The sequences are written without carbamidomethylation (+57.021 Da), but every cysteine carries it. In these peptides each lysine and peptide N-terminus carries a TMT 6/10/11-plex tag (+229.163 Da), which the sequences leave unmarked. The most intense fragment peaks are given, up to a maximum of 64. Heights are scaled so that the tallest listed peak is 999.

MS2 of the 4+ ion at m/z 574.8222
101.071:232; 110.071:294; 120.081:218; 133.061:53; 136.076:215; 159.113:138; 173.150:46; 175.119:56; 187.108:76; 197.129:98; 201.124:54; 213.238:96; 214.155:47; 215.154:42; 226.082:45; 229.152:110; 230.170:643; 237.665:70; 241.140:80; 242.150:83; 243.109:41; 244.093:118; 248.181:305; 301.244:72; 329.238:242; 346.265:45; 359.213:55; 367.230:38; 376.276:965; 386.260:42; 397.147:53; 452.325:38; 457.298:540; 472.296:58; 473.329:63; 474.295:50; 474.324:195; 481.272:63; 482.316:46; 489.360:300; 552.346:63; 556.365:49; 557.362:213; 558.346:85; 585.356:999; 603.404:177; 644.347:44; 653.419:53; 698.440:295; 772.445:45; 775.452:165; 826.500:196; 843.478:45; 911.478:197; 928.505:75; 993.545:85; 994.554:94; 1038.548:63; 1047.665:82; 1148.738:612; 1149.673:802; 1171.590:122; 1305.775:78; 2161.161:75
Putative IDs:
1) VQQLQISVDQH[Oxidation]GDNLK 0.90
Modified residues: oxidation on H11 | Elemental formula: C93[13C]8H168N26[15N]2O32 | Calculated mass: 2295.2589 Da | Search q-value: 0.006 | Protein: Keratin, type II cytoskeletal 4 (KRT4, P19013) | Position in protein: 334-349 | Protein's organism: Homo sapiens | Measured neutral mass: 2295.260 Da | Residues the ladder does not order: I6-V8, D9-Q10, G12-D13
Ions assigned: 101.071 = Q immonium; 110.071 = H immonium; 159.113 = int(SV-CO); 187.108 = int(SV); 201.124 = int(IS); 214.155 = int(QL-CO); 230.170 = whole tag; 242.150 = int(QL); 244.093 = int(DQ); 301.244 = a1; 329.238 = b1; 376.276 = y1; 397.147 = int(DQH[Oxidation]); 457.298 = b2; 489.360 = y2; 557.362 = a3; 585.356 = b3; 603.404 = y3; 698.440 = b4; 775.452 = y5; 826.500 = b5; 911.478 = y6-NH3; 928.505 = y6; 1038.548 = y7-H2O; 1171.590 = y8

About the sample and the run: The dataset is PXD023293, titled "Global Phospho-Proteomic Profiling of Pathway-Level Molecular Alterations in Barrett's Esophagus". Sample source (organism): Homo sapiens. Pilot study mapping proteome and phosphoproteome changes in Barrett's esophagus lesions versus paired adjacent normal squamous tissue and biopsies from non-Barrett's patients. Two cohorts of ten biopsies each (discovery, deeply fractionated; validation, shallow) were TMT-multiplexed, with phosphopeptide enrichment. Sample details: material: esophageal biopsy; multiplexed: Barrett's esophagus, paired adjacent normal and non-Barrett's control biopsies. Proteins were subjected to digestion with trypsin. The instrument was Q Exactive HF-X. Charge deconvolution was applied to those fragments whose charge was readable.